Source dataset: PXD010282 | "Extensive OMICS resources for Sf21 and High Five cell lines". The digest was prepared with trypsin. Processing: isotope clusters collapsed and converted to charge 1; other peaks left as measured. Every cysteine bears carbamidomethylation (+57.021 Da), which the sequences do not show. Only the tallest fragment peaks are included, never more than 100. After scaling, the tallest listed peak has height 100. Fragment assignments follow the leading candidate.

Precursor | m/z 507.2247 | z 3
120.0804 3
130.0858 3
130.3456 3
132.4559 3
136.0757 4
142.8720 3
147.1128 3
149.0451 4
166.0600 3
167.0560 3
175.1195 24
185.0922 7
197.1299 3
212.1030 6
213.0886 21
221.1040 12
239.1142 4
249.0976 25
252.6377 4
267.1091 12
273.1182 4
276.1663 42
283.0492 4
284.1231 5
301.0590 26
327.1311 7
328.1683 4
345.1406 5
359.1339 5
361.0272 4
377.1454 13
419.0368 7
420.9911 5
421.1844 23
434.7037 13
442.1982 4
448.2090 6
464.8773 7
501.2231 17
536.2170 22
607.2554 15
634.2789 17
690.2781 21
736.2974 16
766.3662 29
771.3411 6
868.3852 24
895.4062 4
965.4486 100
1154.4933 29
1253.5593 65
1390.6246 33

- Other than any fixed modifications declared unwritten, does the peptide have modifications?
  No modification to report.

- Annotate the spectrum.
  - F immonium, 120.0804
- y1, 175.1195
- a2, 239.1142
- b2-H2O, 249.0976
- b4-H2O²⁺, 252.6377
- b2, 267.1091
- y2-NH3, 273.1182
- y3, 421.1844
- b7-H2O²⁺, 448.2090
- p-H2O³⁺, 501.2231
- y4, 536.2170
- y5, 607.2554
- y6, 736.2974
- b6-H2O, 766.3662
- b7-H2O, 895.4062
- y9, 1154.4933
- y10, 1253.5593
- y11, 1390.6246

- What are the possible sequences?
  EHVRFDEADMDR, probability 99%

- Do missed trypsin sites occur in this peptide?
  1, after R4.

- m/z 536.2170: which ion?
  What appears at m/z 536.2170 is y4, namely the last 4 residues (DMDR), charge 1+.

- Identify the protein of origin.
  2-oxoglutarate dehydrogenase, mitochondrial (LOC113495459, A0A7E5VP95, Trichoplusia ni), residues 186 to 197.

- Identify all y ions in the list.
  y1, y3, y4, y5, y6, y9, y10 and y11.